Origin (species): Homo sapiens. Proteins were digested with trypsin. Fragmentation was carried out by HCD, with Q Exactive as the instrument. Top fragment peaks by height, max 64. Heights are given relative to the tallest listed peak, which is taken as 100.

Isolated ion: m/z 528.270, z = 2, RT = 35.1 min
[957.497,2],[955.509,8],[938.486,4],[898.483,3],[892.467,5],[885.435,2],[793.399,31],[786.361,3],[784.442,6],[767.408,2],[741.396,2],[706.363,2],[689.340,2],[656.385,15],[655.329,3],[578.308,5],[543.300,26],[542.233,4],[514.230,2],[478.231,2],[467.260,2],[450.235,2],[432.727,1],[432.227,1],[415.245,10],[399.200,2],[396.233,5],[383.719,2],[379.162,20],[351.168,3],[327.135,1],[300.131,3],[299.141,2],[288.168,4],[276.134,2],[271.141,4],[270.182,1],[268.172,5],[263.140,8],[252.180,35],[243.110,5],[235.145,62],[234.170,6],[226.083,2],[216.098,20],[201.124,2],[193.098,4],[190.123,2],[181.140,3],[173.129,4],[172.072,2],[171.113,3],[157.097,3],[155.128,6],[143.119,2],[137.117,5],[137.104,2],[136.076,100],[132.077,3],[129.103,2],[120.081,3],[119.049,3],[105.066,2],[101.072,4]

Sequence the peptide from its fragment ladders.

A neutral mass of 1054.525 Da follows from the precursor at m/z 528.270 with charge 2+.

For the y series, read from the C-terminus and start from water plus a proton (19.018):
y1 155.128: +136.110 = K(+8.01)
y2 252.180: +97.052 = P
y3 415.245: +163.065 = Y
y4 578.308: +163.063 = Y
y5 706.363: +128.055 = Q
y6 793.399: +87.036 = S
y7 892.467: +99.068 = V
Mass difference, last y ion to MH+: 163.07 = Y

Start at 1.007 (a proton) and follow the b series from the N-terminus:
b2 263.140: +262.133 = a gap that could be V + Y
b4 478.231: +215.091 = a gap that could be N + T, or Q + S

The peptide YVSQYYPK[Label:13C(6)15N(2)] is the match, with a theoretical mass of 1054.521 Da.

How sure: firm
Matched peaks:
| m/z | ion |
|---|---|
| 136.076 | Y immonium |
| 235.145 | a2 |
| 252.180 | y2 |
| 793.399 | y6 |
| 379.162 | int SQY |
| 216.098 | int SQ |
| 415.245 | y3 |
| 263.140 | b2 |
| 155.128 | y1 |
| 234.170 | y2-H2O |
| 892.467 | y7 |
| 578.308 | y4 |
| 137.117 | y1-H2O |
| 101.072 | Q immonium |
| 299.141 | int YY-CO |
| 478.231 | b4 |
| 706.363 | y5 |
| 689.340 | y5-NH3 |
| 450.235 | a4 |
| 327.135 | int YY |